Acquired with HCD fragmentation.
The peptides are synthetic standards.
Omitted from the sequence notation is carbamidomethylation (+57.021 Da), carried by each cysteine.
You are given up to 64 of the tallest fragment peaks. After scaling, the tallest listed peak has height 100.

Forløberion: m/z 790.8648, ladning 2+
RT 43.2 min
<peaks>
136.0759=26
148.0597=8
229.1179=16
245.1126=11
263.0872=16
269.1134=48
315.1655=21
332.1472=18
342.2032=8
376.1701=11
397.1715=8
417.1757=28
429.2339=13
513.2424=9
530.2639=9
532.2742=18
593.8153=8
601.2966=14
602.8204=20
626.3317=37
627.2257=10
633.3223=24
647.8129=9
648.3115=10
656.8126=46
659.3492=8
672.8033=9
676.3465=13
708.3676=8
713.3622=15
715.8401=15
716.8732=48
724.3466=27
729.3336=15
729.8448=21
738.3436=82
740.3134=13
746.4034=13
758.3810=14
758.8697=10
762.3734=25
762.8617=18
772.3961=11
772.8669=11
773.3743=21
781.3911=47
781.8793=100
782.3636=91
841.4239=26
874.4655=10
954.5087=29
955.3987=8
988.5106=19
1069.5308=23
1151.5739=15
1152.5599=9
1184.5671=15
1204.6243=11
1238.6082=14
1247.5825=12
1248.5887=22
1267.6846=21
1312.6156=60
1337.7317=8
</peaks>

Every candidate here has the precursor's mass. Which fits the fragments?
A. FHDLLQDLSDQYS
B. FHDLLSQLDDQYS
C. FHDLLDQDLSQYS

The answer is B, FHDLLSQLDDQYS. Matched fragment ions of the b and y series: 10 for A, 15 for B and 9 for C.

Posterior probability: 99%
Fragment matches: 136.0759 [Y immonium], 269.1134 [y2], 397.1715 [y3], 513.2424 [b4], 626.3317 [b5], 627.2257 [y5], 647.8129 [b11-H2O++], 648.3115 [b11-H2O++ isotope], 656.8126 [b11++], 713.3622 [b6], 729.3336 [b12-H2O++], 738.3436 [b12++], 740.3134 [y6], 841.4239 [b7], 954.5087 [b8], 955.3987 [y8], 1069.5308 [b9], 1184.5671 [b10], 1312.6156 [b11]
Likely interfering peptide: LDLSYNQLTRLDE/2 at m/z 790.40, with 148.0597 [y1], 229.1179 [b2], 263.0872 [y2], 342.2032 [b3], 376.1701 [y3], 429.2339 [b4], 532.2742 [y4], 633.3223 [y5], 746.4034 [y6], 874.4655 [y7], 988.5106 [y8], 1151.5739 [y9], 1238.6082 [y10]